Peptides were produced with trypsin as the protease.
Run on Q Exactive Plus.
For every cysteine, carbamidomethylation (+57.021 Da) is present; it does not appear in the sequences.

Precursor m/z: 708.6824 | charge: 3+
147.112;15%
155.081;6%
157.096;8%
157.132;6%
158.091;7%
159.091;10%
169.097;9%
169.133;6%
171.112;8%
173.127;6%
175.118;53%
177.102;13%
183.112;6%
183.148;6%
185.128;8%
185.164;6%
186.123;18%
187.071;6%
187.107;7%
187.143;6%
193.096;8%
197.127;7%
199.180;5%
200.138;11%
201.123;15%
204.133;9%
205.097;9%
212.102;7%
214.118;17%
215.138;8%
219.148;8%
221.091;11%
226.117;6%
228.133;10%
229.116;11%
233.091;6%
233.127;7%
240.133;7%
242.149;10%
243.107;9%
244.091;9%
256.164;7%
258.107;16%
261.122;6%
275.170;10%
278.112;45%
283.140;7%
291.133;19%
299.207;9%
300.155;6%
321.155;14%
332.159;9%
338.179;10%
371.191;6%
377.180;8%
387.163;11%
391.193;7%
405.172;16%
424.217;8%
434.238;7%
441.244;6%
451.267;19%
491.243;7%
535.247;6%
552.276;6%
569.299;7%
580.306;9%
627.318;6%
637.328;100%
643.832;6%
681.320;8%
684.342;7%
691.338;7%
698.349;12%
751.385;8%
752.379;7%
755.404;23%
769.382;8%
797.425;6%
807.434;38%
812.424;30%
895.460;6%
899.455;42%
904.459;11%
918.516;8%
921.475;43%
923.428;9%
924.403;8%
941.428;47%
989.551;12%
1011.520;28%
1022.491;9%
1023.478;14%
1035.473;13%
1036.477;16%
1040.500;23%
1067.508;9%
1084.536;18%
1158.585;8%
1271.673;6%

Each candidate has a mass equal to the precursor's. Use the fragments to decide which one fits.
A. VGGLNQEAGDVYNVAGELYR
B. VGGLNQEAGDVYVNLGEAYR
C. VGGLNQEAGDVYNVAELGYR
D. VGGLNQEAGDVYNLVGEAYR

It's A: VGGLNQEAGDVYNVAGELYR.

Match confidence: 0.99
Peak labels:
* 157.10 = b2
* 158.09 = y1-NH3
* 171.11 = int GL
* 175.12 = y1
* 186.12 = a3
* 187.07 = int GE
* 200.14 = int LN-CO
* 214.12 = b3
* 228.13 = int LN
* 243.11 = int NQ
* 244.09 = int AGD
* 258.11 = int QE
* 278.11 = int YN
* 300.16 = int GEL
* 321.16 = y2-NH3
* 338.18 = y2
* 371.19 = int AGEL
* 377.18 = int VYN
* 424.22 = b5-NH3
* 434.24 = y3-NH3
* 441.24 = b5
* 451.27 = y3
* 552.28 = b6-NH3
* 569.30 = b6
* 580.31 = y4
* 637.33 = y5
* 681.32 = b7-NH3
* 691.34 = y6-NH3
* 698.35 = b7
* 769.38 = b8
* 807.43 = y7
* 921.48 = y8
* 924.40 = b10-NH3
* 941.43 = b10
* 1022.49 = b11-H2O
* 1023.48 = b11-NH3
* 1040.50 = b11
* 1067.51 = y9-NH3
* 1084.54 = y9